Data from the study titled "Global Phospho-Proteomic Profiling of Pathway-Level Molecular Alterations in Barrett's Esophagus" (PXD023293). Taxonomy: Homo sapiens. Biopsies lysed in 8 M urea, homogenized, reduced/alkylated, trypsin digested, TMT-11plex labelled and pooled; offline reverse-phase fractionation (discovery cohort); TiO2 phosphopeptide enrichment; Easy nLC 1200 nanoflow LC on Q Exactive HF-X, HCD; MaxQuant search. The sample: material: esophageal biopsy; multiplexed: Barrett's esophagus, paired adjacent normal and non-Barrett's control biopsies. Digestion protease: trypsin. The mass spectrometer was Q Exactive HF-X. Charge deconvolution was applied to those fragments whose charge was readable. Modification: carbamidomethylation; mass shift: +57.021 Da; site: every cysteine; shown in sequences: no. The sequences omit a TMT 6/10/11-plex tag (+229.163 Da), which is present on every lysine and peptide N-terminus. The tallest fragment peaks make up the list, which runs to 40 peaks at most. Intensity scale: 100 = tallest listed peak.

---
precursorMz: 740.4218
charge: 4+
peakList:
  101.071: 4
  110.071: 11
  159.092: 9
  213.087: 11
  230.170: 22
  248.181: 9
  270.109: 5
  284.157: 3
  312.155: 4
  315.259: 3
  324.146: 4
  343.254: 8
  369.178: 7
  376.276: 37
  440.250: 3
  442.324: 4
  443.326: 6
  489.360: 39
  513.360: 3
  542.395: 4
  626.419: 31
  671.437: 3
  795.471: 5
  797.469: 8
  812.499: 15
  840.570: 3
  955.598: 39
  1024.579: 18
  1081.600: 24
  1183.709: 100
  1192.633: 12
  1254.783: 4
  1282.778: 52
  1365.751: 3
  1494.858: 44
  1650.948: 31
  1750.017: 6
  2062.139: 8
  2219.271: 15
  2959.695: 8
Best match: PKVDIDVPDVNVQGPDWHLK (0.90)
Modifications: only the fixed ones
Calculated monoisotopic mass: 2957.6583 Da
Precursor mass error: -0.1 ppm
Explained intensity: 44%
Backbone bonds with an ion: 8 of 19
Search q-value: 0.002
Protein: Neuroblast differentiation-associated protein AHNAK (AHNAK, Q09666)
Position in protein: 2874-2893
Precursor neutral mass: 2957.658 Da
Peptide ends: one end was not made by the enzyme
Order not shown by the fragments: P1-N11, P15-D16
Peak identities:
  101.071 imm(Q)
  110.071 imm(H)
  159.092 imm(W)
  230.170 intact tag
  270.109 internal GPD
  312.155 internal DVP
  376.276 y1
  489.360 y2
  626.419 y3
  795.471 y4-NH3
  812.499 y4
  1024.579 y6
  1081.600 y7
  1192.633 y8-NH3
  1650.948 b11
  1750.017 b12